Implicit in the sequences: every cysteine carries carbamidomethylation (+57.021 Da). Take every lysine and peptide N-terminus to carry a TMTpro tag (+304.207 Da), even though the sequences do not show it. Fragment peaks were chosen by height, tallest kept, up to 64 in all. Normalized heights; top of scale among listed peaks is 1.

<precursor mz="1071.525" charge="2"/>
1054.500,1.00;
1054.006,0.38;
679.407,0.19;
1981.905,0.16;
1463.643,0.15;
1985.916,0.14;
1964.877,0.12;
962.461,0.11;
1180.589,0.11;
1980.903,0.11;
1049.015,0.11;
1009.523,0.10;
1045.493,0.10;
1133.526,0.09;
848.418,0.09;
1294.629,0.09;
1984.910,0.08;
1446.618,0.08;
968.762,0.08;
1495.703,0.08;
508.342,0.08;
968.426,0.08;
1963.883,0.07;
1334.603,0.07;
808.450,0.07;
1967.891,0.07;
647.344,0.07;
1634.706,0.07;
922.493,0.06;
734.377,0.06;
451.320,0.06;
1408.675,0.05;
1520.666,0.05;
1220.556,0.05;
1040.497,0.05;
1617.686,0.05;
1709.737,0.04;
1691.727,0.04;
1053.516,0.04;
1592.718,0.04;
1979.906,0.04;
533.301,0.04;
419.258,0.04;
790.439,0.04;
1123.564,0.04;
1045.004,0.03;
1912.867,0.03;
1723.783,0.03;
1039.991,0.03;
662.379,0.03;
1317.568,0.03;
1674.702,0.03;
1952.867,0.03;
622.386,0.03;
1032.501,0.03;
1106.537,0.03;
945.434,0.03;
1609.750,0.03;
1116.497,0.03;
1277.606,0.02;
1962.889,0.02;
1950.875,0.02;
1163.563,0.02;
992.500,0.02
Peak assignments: [(451.320, "y1 +K"), (508.342, "y2 +G"), (622.386, "y3 +N"), (679.407, "y4 +G"), (808.450, "y5 +E"), (922.493, "y6 +N"), (1009.523, "y7 +S"), (1123.564, "y8 +N"), (1180.589, "y9 +G"), (1294.629, "y10 +N"), (1408.675, "y11 +N"), (1495.703, "y12 +S"), (1609.750, "y13 +N"), (1723.783, "y14 +N"), (419.258, "b1 +N"), (533.301, "b2 +N"), (647.344, "b3 +N"), (734.377, "b4 +S"), (848.418, "b5 +N"), (962.461, "b6 +N"), (1133.526, "b8 +GN"), (1220.556, "b9 +S"), (1334.603, "b10 +N"), (1463.643, "b11 +E"), (1520.666, "b12 +G"), (1634.706, "b13 +N"), (1691.727, "b14 +G"), (662.379, "y4-NH3"), (790.439, "y5-H2O"), (992.500, "y7-NH3"), (1106.537, "y8-NH3"), (1163.563, "y9-NH3"), (1277.606, "y10-NH3"), (1592.718, "y13-NH3"), (945.434, "b6-NH3"), (1116.497, "b8-NH3"), (1317.568, "b10-NH3"), (1446.618, "b11-NH3"), (1617.686, "b13-NH3"), (1674.702, "b14-NH3")]
Rank 1: NNNSNNGNSNEGNGK
Confidence: 99%
Modifications: only the fixed ones
Calculated mass: 2141.0343 Da
Bonds covered: 14 of 14
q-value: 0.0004
Source protein: Sodium-dependent phosphate transporter (PiT, Q7YUD6)
Location: 422-436
Taxon: Plasmodium falciparum

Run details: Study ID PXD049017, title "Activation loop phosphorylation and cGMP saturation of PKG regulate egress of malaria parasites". The sample was obtained from Plasmodium falciparum 3D7. Proteolysis was carried out with trypsin. MS2 spectra: CID, acquired on Orbitrap Eclipse.